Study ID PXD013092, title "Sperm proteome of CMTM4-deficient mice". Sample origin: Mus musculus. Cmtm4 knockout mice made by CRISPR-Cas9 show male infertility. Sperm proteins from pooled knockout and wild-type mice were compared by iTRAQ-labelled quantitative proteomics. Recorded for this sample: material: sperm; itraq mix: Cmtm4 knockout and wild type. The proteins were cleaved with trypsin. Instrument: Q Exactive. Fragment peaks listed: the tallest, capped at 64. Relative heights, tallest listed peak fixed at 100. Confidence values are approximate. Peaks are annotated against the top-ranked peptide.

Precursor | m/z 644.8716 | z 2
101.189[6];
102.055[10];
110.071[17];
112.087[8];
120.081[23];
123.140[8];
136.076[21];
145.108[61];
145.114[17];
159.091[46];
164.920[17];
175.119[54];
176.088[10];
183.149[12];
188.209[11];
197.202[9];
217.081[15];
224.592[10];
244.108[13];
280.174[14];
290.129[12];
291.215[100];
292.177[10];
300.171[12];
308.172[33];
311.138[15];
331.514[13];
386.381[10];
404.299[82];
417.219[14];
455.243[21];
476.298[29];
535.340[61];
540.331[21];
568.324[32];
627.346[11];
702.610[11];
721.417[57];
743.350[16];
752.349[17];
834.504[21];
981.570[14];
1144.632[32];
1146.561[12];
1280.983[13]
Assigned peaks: 291.215 y1, 404.299 y2, 535.340 y3, 721.417 y4, 834.504 y5, 981.570 y6, 308.172 b1, 455.243 b2, 568.324 b3, 280.174 a1, 540.331 a3, 300.171 internal-LW, 120.081 F immonium, 136.076 Y immonium, 159.091 W immonium, 145.108 whole tag
Candidate: (itraq4)-YFLWMLK(itraq4)
Estimated confidence: secure
Alternative assignments: none
Monoisotopic mass: 1287.7293 Da | Explained intensity: 59% | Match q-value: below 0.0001 | Protein: Radial spoke head 10 homolog B (Rsph10b, E9PYQ0) | Protein positions: 590-596 | Species: Mus musculus | Neutral mass: 1287.729 Da